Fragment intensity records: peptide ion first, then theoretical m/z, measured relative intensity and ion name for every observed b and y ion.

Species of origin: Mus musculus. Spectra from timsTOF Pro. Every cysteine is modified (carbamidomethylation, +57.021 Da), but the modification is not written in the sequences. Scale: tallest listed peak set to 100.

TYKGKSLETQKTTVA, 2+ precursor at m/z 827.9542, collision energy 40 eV
391.219	63	y4
393.213	94	b3
450.235	35	b4
519.314	63	y5
578.330	73	b5
647.372	78	y6
665.362	77	b6
748.420	100	y7
778.446	13	b7
907.488	70	b8
990.547	60	y9
1008.536	11	b9

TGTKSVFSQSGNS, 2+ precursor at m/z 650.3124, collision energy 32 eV
364.146	65	y4
475.251	59	b5
492.205	68	y5
574.320	45	b6
579.237	100	y6
721.388	11	b7
726.305	63	y7
808.420	76	b8
936.479	66	b9
1023.511	22	b10
1080.532	72	b11

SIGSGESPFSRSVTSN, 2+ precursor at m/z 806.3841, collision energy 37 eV
321.140	35	y3
402.198	19	b5
420.209	24	y4
507.241	24	y5
531.241	51	b6
618.273	36	b7
663.342	19	y6
715.326	12	b8
750.374	24	y7
862.394	33	b9
897.442	27	y8
994.495	100	y9
1081.527	30	y10

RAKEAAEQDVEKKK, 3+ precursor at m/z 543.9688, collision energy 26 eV
403.303	24	y3
442.733	45	b8(2+)
500.246	74	b9(2+)
614.302	63	b11(2+)
631.414	75	y5
737.399	62	y13(2+)
742.397	100	b13(2+)
746.441	13	y6
756.400	72	b7
874.499	45	y7
1003.542	9	y8